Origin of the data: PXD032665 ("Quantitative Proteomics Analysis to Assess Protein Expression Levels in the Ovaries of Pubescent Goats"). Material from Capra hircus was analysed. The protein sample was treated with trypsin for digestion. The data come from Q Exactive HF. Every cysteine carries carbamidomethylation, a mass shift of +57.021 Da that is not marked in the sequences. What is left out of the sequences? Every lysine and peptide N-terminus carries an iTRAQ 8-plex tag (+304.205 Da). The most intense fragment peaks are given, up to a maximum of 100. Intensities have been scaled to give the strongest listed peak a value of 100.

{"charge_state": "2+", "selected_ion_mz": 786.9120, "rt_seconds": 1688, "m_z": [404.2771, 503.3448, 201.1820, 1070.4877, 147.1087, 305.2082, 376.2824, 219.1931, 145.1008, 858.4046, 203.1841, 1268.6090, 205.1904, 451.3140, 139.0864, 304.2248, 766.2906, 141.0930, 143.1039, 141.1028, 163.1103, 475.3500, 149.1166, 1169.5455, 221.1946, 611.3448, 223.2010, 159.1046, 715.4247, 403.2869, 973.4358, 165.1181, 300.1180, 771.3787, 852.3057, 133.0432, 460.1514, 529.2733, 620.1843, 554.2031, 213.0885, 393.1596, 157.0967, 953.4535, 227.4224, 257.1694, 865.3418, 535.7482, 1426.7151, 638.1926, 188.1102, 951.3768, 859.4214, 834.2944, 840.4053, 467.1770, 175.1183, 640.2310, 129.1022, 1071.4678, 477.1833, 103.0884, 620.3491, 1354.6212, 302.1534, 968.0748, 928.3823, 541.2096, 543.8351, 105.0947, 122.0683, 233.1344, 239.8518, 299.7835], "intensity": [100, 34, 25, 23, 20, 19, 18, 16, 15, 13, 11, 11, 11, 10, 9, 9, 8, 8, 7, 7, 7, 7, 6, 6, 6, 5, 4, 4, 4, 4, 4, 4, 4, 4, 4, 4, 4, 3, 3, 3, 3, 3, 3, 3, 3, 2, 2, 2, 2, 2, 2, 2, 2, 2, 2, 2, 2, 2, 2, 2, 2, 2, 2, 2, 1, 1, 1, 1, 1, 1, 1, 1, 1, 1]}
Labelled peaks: y_1 +K (451.31), y_2 +C (611.34), y_3 +C (771.38), y_4 +S (858.40), y_5 +D (973.44), y_6 +P (1070.49), y_6++ (535.75), y_7 +V (1169.55), b_1 +V (404.28), b_2 +V (503.34), b_4 +PD (715.42), y_4-H2O (840.41), a_1 (376.28), a_2 (475.35), int PDS (300.12), imm C(cam) (133.04), intact tag (305.21)
Suggested sequence: VVPDSCCK (high)
Mods: only the fixed ones
Calculated mass: 1571.8261 Da
Error: -10.6 ppm
Explained intensity: 49%